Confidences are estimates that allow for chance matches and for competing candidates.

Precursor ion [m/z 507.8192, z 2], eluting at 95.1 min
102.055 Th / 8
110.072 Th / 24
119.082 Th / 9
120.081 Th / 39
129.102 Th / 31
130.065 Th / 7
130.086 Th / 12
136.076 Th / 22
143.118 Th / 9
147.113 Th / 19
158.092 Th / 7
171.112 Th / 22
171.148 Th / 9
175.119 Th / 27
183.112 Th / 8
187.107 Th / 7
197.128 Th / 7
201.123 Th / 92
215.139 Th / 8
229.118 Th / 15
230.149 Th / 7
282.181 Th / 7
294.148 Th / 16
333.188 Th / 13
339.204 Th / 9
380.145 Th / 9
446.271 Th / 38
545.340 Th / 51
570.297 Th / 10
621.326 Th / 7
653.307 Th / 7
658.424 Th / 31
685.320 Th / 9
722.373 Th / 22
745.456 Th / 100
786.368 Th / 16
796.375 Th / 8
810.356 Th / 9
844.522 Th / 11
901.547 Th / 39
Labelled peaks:
* 175.12 = y1
* 333.19 = y3
* 446.27 = y4
* 545.34 = y5
* 658.42 = y6
* 745.46 = y7
* 844.52 = y8
* 901.55 = y9
* 171.11 = b2
* 158.09 = y1-NH3
* 339.20 = b4-H2O
* 143.12 = a2
* 183.11 = int SL-H2O
* 187.11 = int VS
* 201.12 = int SL
Ranked matches:
* LGVSLVLSAR [0.99]
Mods: none
Elemental formula: C45H83N13O13
Precursor error: +0.5 ppm
Matched intensity: 58%
Backbone bonds with an ion: 8 of 9
Observed mass: 1013.624 Da

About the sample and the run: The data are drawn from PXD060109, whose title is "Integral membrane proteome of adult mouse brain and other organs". Taxonomy: Mus musculus. Sample conditions: genotype: wild type; material: forebrain; extract: integral membrane fraction (carbonate-extracted); time: adult. Digestion: trypsin.